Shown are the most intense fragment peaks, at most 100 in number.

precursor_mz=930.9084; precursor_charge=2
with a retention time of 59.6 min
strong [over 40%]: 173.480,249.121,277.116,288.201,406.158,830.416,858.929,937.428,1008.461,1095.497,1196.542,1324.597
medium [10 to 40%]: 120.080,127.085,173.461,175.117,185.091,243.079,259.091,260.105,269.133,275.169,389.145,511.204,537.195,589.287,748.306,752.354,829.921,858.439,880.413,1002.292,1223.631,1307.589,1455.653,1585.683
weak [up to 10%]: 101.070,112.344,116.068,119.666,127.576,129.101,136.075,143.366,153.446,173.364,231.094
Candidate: FEEMQTSAGQYGEDLR - 99%
PTMs: none
Monoisotopic mass: 1859.7996 Da
Error: +1.4 ppm
Explained intensity: 69%
Bond coverage: 12 of 15
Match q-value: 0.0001
Source protein: Keratin, type II cytoskeletal 8 (H4Q32_012268, A0ABQ8MPB2)
Protein positions: 321-336
Neutral mass: 1859.802 Da
Marked peaks: Q immonium (101.07), F immonium (120.08), Y immonium (136.08), y1 (175.12), int(EE-CO) (231.09), a2 (249.12), int(EE) (259.09), int(MQ) (260.11), b2 (277.12), y2 (288.20), int(EMQ) (389.15), b3 (406.16), b4 (537.20), y5 (589.29), y6 (752.35), y7 (880.41), y8 (937.43), y9 (1008.46), y10 (1095.50), y11 (1196.54), y12-NH3 (1307.59), y12 (1324.60), y13 (1455.65)

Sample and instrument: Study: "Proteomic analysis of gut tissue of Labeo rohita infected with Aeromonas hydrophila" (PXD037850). The sample was obtained from Labeo rohita. Sample conditions: material: intestine tissue; treatment: vehicle (PBS injection); time: 48 hours post infection. Enzymatic digestion was performed using trypsin. These are HCD spectra acquired on Orbitrap Fusion.